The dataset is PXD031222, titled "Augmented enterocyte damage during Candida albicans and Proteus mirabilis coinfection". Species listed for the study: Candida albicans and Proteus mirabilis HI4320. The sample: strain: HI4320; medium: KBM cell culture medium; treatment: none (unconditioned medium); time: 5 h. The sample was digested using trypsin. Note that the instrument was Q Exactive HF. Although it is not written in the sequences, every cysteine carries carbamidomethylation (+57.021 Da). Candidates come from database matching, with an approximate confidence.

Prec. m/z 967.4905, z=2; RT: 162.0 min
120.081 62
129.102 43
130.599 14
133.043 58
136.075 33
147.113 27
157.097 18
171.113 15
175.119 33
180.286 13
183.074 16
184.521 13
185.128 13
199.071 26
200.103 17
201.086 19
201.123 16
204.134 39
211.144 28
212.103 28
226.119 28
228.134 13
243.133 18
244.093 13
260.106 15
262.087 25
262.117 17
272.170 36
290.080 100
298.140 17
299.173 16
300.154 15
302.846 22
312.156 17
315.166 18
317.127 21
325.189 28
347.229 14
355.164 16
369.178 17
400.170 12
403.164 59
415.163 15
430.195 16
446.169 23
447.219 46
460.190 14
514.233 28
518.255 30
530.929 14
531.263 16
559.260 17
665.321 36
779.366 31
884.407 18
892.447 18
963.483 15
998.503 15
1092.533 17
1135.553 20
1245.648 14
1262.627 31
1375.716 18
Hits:
1) GVCELLGLEALNFANEGK (firm, 99%)
Mods: only the fixed ones
Chemical formula: C84H136N22O28S
Precursor error: +2.5 ppm
Cleavages seen: 14 of 17
Source protein: Hydrogenase formation protein (hypE, B4F2X6)
Protein positions: 260-277
Neutral mass: 1932.966 Da
Residues the ladder does not order: G1-V2, G7-L8, N15-E16
Fragment assignments: F immonium at 120.081 | int(CEL) at 403.164 | C(cam) immonium at 133.043 | y4 at 447.219 | a2 at 129.102 | y2 at 204.134 | y6 at 665.321 | y12 at 1262.627 | y7 at 779.366 | y5 at 518.255 | y1 at 147.113 | b4 at 446.169 | b3 at 317.127 | y3-H2O at 315.166 | b2 at 157.097 | y8 at 892.447 | y13 at 1375.716 | b5 at 559.260 | y10 at 1092.533 | y4-NH3 at 430.195 | int(GLE) at 300.154 | y9 at 963.483